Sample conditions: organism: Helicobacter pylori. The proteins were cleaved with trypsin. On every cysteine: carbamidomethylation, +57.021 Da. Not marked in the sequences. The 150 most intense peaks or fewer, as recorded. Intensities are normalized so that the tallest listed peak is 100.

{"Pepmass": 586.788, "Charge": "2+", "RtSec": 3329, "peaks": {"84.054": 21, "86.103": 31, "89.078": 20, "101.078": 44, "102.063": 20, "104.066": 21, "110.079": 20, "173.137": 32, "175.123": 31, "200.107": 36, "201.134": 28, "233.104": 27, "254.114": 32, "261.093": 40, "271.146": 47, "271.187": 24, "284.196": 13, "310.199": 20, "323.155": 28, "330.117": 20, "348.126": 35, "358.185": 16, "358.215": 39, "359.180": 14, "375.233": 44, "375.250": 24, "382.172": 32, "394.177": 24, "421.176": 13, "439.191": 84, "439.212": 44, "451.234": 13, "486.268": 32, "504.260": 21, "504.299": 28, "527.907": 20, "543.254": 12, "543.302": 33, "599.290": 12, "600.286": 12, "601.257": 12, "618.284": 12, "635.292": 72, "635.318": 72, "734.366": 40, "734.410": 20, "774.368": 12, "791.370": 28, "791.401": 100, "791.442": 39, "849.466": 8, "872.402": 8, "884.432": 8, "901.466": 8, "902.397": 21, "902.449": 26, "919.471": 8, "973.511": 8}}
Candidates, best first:
* (pyro)-QAAQGVMESLR - secure
Intensity explained: 42%
Annotation: y1 at 175.123 | b3 at 254.114 | int. MES at 348.126 | y3-NH3 at 358.215 | y6-NH3 2+ at 359.180 | y3 at 375.233 | b4 at 382.172 | b5-H2O at 421.176 | b5 at 439.191 | y8-H2O 2+ at 451.234 | y4-H2O at 486.268 | y4 at 504.260 | y5-NH3 at 618.284 | y5 at 635.318 | y6 at 734.366 | y7-NH3 at 774.368 | y7 at 791.401 | y8-H2O at 901.466 | y8-NH3 at 902.449 | y8 at 919.471